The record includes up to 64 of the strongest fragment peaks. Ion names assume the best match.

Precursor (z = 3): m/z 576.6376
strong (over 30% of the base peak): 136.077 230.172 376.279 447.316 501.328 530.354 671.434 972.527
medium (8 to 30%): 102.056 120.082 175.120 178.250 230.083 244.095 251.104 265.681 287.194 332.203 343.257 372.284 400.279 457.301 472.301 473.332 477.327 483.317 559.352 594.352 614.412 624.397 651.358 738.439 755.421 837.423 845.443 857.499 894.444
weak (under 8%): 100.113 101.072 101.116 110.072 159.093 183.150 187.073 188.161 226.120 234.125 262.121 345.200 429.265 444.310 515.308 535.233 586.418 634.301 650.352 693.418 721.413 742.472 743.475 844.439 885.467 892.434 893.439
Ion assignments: 175.120 = y1, 535.233 = y4, 634.301 = y5, 844.439 = y7, 343.257 = b1, 472.301 = b2, 755.421 = b5, 444.310 = a2, 102.056 = imm. E, 230.172 = intact tag
Sequences that fit:
  [TMT6plex]-LEPGEEPLVC[Carbamidomethyl]AER (0.90)
Modified residues: a TMT 6/10/11-plex tag on the N-terminus and carbamidomethylation on C10
Chemical formula: C71[13C]4H123N18[15N]O25S
Monoisotopic mass: 1726.8763 Da
Precursor mass error: +8.5 ppm
Cleavages seen: 7 of 12
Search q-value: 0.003
Protein: NUDIX hydrolase (Dhaf_3464, B8FQ21)
Residues: 92-104
Protein's organism: Desulfitobacterium hafniense

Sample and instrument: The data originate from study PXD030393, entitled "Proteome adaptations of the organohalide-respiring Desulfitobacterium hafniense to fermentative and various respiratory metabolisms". The sample analysed here came from Desulfitobacterium hafniense DCB-2. Conditions of this sample: strain: DCB-2; material: cells; extract: OFF-Gel peptide fraction; fraction: 01. Protein cleavage by trypsin. The mass spectrometer used was Orbitrap Fusion Lumos, with HCD as the fragmentation method.